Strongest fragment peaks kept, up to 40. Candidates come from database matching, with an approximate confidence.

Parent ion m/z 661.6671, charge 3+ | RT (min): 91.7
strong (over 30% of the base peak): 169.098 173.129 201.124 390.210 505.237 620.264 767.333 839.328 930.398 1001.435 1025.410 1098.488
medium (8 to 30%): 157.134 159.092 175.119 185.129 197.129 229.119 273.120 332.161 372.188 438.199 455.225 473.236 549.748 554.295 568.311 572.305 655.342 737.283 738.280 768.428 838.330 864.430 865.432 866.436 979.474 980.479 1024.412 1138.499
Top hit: TVSNAVITVPAYFN[+0.9840]DSQR
Estimated confidence: very high
Precursor mass error: +2.5 ppm
Intensity explained: 68%
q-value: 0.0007
Observed mass: 1981.979 Da
Residues the ladder does not order: T1-V2, S3-A5, I7-V9, S16-Q17
Ion assignments: 1098.49 -> y9, 620.26 -> y5, 173.13 -> a2, 767.33 -> y6, 505.24 -> y4, 201.12 -> b2, 930.40 -> y7, 169.10 -> int(PA), 390.21 -> y3, 1001.44 -> y8, 175.12 -> y1, 549.75 -> y9 2+, 554.30 -> b6-H2O, 455.23 -> b5-H2O, 473.24 -> b5, 372.19 -> int(VSNA), 273.12 -> int(SNA), 332.16 -> int(PAY), 572.31 -> b6, 768.43 -> b8-H2O, 197.13 -> int(VP)

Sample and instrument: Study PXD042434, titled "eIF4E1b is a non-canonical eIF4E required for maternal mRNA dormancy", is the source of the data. Origin (species): Danio rerio. Enzymatic digestion was performed using trypsin. The fragments were produced by HCD.